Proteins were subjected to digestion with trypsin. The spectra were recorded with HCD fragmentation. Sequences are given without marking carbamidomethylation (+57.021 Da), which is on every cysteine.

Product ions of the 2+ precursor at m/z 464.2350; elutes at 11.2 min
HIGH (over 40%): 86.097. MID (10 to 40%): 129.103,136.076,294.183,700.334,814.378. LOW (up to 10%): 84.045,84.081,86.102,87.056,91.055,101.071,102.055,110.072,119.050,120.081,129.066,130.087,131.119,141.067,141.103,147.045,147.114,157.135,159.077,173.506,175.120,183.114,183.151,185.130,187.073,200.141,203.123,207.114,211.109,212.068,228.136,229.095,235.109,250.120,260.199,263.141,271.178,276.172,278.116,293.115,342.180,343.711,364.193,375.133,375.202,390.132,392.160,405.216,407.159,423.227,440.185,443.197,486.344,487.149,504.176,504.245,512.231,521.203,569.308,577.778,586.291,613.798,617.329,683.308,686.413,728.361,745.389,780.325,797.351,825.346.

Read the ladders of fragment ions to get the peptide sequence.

The precursor at m/z 464.2350, charge 2+, has a neutral mass of 926.455 Da.

y-ion series, C-terminus onward, starting at 19.018 (water plus a proton):
y1 147.114: +128.096 = K
y2 294.183: +147.069 = F
y3 423.227: +129.044 = E
y4 586.291: +163.064 = Y
y5 700.334: +114.043 = N
y6 814.378: +114.044 = N
What is left from the last y ion to MH+: 113.08 = L/I

b series from the N-terminal end, starting value H+ (1.007):
b2 228.136: +227.129 = a gap (could be A + R, or L/I + N, or Q + V, in either order)
b3 342.180: +114.044 = N

The matched peptide is INNYEFK, calculated mass 926.450 Da. Telling L from I takes more than these masses.

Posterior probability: 99%
Interpreted peaks: immonium E-H2O = 84.045; immonium K-NH3 = 84.081; immonium L/I = 86.097; immonium N = 87.056; immonium E = 102.055; immonium F = 120.081; y1-H2O = 129.103; y1-NH3 = 130.087; immonium Y = 136.076; y1 = 147.114; a2 = 200.141; b2-NH3 = 211.109; b2 = 228.136; int NN = 229.095; int NY-CO = 250.120; y2-H2O = 276.172; int NY = 278.116; int YE = 293.115; y2 = 294.183; b3 = 342.180; int NNY = 392.160; y3-H2O = 405.216; int NYE = 407.159; y3 = 423.227; int YEF = 440.185; int NNYE = 521.203; y4 = 586.291; y5-NH3 = 683.308; y5 = 700.334; y6-NH3 = 797.351; y6 = 814.378